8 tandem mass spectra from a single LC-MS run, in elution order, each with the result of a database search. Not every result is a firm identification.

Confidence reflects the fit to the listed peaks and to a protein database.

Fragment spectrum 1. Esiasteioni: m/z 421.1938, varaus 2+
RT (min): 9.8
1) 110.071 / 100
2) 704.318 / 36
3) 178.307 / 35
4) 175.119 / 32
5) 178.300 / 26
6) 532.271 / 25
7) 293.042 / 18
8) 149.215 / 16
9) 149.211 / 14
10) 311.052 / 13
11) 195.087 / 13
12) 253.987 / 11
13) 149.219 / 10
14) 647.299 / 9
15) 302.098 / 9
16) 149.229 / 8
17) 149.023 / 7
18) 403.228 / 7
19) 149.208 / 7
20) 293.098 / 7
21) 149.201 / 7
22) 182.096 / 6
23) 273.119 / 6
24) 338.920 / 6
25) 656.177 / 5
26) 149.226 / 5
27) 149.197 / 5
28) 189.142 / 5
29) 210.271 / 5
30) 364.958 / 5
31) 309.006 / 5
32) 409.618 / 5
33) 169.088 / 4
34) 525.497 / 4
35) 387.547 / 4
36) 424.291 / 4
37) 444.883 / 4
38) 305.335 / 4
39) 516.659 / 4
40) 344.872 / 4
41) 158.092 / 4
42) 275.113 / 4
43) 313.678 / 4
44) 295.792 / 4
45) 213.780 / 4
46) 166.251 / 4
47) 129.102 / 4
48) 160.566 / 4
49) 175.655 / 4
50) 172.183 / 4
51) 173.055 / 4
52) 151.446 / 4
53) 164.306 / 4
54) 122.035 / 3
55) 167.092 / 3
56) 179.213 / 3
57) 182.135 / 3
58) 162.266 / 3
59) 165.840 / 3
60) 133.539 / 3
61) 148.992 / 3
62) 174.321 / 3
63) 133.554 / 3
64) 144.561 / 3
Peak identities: 110.071 = H immonium, 704.318 = y6, 175.119 = y1, 532.271 = y4, 195.087 = b2, 647.299 = y5, 302.098 = int(GDE), 403.228 = y3, 273.119 = y2-NH3, 158.092 = y1-NH3, 167.092 = a2
Assignment: HGDEIDR, probability 99%

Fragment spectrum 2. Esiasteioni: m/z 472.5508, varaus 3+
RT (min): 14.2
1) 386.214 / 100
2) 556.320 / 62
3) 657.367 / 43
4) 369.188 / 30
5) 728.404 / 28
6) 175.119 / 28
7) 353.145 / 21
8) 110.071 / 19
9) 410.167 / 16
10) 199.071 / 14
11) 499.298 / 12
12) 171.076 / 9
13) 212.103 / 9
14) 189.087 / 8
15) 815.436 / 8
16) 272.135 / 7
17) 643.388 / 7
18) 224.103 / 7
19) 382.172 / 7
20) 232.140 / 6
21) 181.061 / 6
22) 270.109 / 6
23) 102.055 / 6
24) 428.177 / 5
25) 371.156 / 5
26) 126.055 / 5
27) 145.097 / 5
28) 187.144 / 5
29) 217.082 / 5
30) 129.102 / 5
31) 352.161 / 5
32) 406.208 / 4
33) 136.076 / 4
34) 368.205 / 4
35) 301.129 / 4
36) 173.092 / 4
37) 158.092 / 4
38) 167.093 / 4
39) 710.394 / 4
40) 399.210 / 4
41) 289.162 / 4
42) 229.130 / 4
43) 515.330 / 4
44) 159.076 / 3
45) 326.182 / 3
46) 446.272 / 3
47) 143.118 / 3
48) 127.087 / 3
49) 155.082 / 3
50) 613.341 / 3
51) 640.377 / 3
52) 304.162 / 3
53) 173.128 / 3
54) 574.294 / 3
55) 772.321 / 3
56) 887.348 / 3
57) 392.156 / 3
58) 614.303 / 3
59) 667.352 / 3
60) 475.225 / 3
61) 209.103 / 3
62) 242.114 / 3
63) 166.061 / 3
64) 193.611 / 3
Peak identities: 175.119 = y1, 110.071 = H immonium, 102.055 = E immonium, 158.092 = y1-NH3, 399.210 = y3, 173.128 = a2, 772.321 = y6, 887.348 = y7
Assignment: VTINTDEEDHSR, probability 40% / TGEEVGGVDPGEGGR, probability 20%
The evidence is split between these peptides.

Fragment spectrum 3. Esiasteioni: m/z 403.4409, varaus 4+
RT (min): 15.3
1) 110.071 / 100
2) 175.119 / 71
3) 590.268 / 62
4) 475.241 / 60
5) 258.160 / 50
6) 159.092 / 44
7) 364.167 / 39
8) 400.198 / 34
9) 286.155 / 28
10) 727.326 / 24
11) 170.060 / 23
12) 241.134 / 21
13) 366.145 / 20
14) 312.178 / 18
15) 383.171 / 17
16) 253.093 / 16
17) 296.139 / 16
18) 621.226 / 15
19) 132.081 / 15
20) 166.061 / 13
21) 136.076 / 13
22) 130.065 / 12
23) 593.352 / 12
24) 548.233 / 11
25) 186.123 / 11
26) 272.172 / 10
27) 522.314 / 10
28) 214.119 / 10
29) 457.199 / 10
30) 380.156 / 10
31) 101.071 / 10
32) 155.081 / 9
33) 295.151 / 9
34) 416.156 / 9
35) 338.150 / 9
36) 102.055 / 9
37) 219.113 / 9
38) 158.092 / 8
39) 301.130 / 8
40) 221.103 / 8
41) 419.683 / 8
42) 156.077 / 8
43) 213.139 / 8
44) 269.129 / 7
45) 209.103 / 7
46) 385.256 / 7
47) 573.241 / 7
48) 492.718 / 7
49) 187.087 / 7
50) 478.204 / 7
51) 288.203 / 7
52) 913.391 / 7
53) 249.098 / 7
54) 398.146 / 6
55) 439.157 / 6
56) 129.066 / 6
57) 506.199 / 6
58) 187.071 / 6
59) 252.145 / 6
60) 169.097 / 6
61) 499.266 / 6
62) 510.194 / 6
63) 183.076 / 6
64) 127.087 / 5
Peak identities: 110.071 = H immonium, 175.119 = y1, 590.268 = y4, 475.241 = y3, 258.160 = a2, 159.092 = W immonium, 364.167 = y5++, 400.198 = b3, 286.155 = b2, 727.326 = y5, 312.178 = y2, 383.171 = b3-NH3, 253.093 = int(HD), 136.076 = Y immonium, 548.233 = y9-NH3++, 186.123 = int(VN-CO), 214.119 = int(VN), 457.199 = y7++, 101.071 = Q immonium, 295.151 = y2-NH3, 416.156 = int(HDY), 102.055 = E immonium, 158.092 = y1-NH3, 301.130 = int(YH), 419.683 = y6-H2O++, 573.241 = y4-NH3, 492.718 = y8++, 913.391 = y7, 439.157 = int(GEHD), 129.066 = int(AG), 187.071 = int(GE), 499.266 = b4
Assignment: WVNVQAGEHDYHR, probability 99%

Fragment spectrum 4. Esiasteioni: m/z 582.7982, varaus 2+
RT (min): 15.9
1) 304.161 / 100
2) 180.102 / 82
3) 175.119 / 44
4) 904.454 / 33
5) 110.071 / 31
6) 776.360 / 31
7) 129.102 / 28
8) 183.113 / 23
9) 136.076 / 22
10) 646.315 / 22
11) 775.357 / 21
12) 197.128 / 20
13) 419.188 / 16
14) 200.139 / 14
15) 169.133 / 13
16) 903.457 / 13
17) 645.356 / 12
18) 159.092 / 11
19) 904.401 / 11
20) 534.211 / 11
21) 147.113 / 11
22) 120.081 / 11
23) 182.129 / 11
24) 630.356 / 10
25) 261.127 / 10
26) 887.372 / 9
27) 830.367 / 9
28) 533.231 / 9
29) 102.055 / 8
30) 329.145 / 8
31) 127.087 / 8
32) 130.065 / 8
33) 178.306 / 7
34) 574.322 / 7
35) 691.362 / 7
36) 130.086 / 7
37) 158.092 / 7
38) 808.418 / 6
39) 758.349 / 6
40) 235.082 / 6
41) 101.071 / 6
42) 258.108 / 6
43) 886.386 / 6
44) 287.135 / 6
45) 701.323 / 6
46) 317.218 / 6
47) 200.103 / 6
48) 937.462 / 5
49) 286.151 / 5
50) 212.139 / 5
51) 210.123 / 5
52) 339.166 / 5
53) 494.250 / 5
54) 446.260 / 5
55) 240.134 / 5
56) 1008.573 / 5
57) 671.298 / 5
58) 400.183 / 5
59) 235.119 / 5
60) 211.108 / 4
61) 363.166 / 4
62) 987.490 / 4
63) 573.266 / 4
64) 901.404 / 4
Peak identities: 129.102 = y1-H2O, 136.076 = Y immonium, 200.139 = a2, 645.356 = y6, 147.113 = y1, 830.367 = b7-H2O, 102.055 = E immonium, 574.322 = y5, 130.086 = y1-NH3, 808.418 = y7, 101.071 = a1, 701.323 = b6-H2O, 317.218 = y3, 937.462 = y8, 210.123 = b2-H2O, 339.166 = b3-H2O, 446.260 = y4, 211.108 = b2-NH3, 573.266 = b5-H2O, 901.404 = b8-H2O
Assignment: QVEYAQEAVK, probability 99%

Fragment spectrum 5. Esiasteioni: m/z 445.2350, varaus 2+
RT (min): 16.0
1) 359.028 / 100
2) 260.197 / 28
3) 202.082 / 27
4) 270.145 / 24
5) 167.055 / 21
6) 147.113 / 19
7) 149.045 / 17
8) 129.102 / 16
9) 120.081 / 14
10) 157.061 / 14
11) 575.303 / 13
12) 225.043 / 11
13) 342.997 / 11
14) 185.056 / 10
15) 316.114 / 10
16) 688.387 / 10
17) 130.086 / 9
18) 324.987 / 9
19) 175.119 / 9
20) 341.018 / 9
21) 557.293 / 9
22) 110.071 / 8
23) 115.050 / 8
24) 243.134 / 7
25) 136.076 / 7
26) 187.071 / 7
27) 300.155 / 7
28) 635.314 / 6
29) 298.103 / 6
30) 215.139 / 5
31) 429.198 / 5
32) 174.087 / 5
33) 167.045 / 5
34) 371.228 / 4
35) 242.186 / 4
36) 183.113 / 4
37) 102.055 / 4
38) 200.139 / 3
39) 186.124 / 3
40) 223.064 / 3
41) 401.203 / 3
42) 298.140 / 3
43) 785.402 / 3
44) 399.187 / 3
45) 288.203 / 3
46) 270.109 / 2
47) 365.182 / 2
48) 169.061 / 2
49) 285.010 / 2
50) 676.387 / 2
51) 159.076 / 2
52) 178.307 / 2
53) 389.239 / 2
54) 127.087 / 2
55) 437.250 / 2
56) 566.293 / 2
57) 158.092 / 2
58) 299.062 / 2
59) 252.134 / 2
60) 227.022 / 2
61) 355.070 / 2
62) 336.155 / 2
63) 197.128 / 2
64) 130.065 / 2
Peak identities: 260.197 = y2, 202.082 = b2, 147.113 = y1, 129.102 = y1-H2O, 575.303 = y5, 185.056 = b2-NH3, 316.114 = int(EGE), 688.387 = y6, 130.086 = y1-NH3, 557.293 = y5-H2O, 300.155 = int(LEG), 298.103 = int(EGE-H2O), 429.198 = int(LEGE), 174.087 = a2, 371.228 = y3-H2O, 242.186 = y2-H2O, 102.055 = E immonium, 298.140 = b3-NH3, 785.402 = y7-NH3, 389.239 = y3
Assignment: SNLEGELK, probability 99%

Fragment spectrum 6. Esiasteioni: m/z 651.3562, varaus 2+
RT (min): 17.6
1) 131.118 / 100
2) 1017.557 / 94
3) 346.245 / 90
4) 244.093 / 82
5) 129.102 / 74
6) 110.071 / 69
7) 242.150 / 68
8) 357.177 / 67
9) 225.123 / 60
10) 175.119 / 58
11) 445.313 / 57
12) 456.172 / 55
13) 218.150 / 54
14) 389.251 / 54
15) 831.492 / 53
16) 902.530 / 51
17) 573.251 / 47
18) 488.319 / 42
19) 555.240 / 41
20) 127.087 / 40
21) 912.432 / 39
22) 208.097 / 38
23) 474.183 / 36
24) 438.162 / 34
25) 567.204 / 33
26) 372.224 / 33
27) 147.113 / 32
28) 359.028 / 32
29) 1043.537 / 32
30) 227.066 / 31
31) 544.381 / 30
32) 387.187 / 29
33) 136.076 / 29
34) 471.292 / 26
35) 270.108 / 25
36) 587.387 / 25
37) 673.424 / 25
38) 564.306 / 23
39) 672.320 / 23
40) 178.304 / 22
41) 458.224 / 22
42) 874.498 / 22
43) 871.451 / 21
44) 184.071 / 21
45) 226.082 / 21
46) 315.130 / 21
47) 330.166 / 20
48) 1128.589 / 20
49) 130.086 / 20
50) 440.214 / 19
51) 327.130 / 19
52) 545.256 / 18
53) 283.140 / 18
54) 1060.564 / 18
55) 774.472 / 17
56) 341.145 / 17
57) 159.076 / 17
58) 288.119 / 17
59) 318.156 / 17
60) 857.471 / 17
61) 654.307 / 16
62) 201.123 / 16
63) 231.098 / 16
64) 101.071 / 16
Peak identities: nothing assigned
Assignment: unknown

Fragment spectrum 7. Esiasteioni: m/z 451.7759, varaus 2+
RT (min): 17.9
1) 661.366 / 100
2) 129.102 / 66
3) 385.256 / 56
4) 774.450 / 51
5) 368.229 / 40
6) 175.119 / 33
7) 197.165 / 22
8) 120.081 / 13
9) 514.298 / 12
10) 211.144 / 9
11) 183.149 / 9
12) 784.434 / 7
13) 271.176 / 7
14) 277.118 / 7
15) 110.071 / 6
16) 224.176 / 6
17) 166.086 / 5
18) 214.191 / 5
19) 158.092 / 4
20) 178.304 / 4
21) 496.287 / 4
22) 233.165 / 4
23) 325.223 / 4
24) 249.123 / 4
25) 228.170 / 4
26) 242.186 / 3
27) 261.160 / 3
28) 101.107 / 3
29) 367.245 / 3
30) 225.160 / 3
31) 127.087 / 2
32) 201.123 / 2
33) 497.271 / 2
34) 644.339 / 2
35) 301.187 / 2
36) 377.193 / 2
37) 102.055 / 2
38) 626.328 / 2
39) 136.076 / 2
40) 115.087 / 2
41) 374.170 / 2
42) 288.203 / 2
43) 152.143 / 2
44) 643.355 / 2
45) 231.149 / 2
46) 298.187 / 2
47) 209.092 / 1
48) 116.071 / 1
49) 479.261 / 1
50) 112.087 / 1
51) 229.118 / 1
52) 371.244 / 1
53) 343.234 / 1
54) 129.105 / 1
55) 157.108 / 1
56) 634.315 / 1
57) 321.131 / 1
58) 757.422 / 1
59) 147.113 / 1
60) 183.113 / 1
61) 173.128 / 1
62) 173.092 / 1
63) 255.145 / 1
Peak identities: 661.366 = y5, 385.256 = y3, 774.450 = y6, 368.229 = y3-NH3, 175.119 = y1, 120.081 = F immonium, 514.298 = y4, 211.144 = int(PL), 183.149 = int(PL-CO), 271.176 = y2-NH3, 277.118 = int(FE), 224.176 = b2-H2O, 214.191 = a2, 158.092 = y1-NH3, 496.287 = y4-H2O, 233.165 = int(IF-CO), 249.123 = int(FE-CO), 242.186 = b2, 261.160 = int(IF), 101.107 = a1, 367.245 = y3-H2O, 225.160 = b2-NH3, 497.271 = y4-NH3, 644.339 = y5-NH3, 102.055 = E immonium, 374.170 = int(FEP), 288.203 = y2, 643.355 = y5-H2O, 112.087 = R-NH3 immonium, 371.244 = b3-H2O, 157.108 = y1-H2O, 757.422 = y6-NH3
Assignment: KIFEPLR, probability 99%

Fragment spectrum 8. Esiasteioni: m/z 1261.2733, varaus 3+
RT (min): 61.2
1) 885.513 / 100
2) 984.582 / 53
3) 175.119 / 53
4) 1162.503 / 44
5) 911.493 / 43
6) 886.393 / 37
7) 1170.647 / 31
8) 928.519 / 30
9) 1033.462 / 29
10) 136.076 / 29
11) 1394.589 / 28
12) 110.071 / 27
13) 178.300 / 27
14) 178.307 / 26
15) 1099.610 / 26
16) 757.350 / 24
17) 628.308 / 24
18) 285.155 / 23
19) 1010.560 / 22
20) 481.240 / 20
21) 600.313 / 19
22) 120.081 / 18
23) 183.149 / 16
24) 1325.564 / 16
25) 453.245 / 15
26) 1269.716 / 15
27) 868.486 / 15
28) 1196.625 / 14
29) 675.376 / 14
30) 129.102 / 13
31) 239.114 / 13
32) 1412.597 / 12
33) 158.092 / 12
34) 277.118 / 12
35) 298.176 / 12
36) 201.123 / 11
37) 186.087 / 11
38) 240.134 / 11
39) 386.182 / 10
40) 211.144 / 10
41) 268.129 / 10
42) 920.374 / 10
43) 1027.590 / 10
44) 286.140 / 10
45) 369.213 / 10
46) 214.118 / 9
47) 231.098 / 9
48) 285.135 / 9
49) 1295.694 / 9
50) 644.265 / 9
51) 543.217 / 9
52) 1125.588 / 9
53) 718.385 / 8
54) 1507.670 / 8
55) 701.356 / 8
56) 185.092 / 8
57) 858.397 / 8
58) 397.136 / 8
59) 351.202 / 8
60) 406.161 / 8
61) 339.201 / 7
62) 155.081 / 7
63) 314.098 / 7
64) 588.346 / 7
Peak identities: nothing assigned
Assignment: unidentified

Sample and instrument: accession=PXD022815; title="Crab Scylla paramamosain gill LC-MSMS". Organism of origin: Scylla paramamosain. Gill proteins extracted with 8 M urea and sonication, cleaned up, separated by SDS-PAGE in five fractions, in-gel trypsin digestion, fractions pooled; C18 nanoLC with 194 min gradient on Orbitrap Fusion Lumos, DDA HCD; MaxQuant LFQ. Enzyme: trypsin. MS2 spectra: HCD, acquired on Orbitrap Fusion Lumos.